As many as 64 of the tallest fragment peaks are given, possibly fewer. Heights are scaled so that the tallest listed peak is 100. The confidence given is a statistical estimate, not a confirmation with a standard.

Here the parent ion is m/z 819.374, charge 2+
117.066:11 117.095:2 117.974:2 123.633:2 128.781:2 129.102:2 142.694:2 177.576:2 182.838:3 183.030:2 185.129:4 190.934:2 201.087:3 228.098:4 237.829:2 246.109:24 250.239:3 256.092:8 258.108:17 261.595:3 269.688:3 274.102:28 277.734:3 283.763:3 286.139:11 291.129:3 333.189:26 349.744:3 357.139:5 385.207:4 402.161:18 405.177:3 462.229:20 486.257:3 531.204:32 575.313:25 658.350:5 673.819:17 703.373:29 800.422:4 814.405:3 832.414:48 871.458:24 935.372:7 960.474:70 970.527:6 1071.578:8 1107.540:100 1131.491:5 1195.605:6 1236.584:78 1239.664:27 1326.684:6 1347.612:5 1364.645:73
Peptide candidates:
* [Carbamidomethyl]-SEQEFQEQLESAR | tentative, 60%
* SE[Carbamidomethyl]QEFQEQLESAR | speculative, 15%
* another sequence or form | speculative, 25%
Positional isomers that this scan does not fully resolve.
Measured neutral mass: 1636.733 Da
Assigned peaks under the best match: 1107.54 (y9) | 1236.58 (y10) | 1364.65 (y11) | 960.47 (y8) | 832.41 (y7) | 531.20 (b4) | 703.37 (y6) | 274.10 (b2) | 333.19 (y3) | 575.31 (y5) | 246.11 (a2) | 462.23 (y4) | 402.16 (b3) | 673.82 (y11-H2O 2+) | 258.11 (EQ internal) | 117.07 (a1) | 256.09 (b2-H2O) | 935.37 (b7) | 1347.61 (y11-NH3) | 814.41 (y7-H2O) | 405.18 (QEF internal)

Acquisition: Sample from Homo sapiens. Experimental condition: strain: Jurkat T cells with Raji B cells; material: cell lysate; extract: Strep-Tactin affinity purification of PD-1 complexes. The protease used was trypsin. Instrument used: Orbitrap Fusion Lumos. Peaks come from MaxQuant's processed lists, in which most multiply charged fragments are given as 1+.